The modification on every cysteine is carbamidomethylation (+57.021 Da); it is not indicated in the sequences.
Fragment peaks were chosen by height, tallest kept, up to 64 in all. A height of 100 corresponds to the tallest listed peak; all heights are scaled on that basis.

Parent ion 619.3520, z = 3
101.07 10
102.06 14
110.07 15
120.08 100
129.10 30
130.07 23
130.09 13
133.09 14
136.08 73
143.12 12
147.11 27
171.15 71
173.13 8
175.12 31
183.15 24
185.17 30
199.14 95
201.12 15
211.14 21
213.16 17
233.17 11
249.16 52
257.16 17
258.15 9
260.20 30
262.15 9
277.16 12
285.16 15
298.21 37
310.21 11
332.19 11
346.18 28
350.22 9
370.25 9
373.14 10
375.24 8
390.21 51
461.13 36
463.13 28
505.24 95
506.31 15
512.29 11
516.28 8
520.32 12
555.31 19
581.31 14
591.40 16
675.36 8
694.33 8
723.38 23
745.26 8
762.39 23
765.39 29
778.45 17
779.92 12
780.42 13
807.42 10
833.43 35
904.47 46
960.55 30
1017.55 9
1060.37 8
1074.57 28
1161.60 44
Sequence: VVVLGGGISGLAASYHLSR
Confidence: secure, 99%
Modified residues: none; Theoretical neutral mass: 1855.0316 Da; Precursor mass error: +1.4 ppm; Source protein: Protoporphyrinogen oxidase (PPOX, P50336); Order taken from the database: G5-I8
Peaks accounted for:
  199.14 b2
  136.08 Imm-Y
  171.15 a2
  904.47 y8
  1161.60 y11
  298.21 b3
  833.43 y7
  175.12 y1
  1074.57 y10
  723.38 y15(2+)
  762.39 y6
  285.16 int(LGGG)
  110.07 Imm-H
  581.31 y11(2+)
  780.42 y16(2+) isotope
  779.92 y16(2+)
  512.29 y4
  1017.55 y9
  262.15 y2
  258.15 int(GIS)
  375.24 y3
  675.36 y5

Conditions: Organism: Homo sapiens. Conditions of this sample: material: kidney tissue; method: LC-MS/MS, Q Exactive HF. Which fragmentation method? HCD.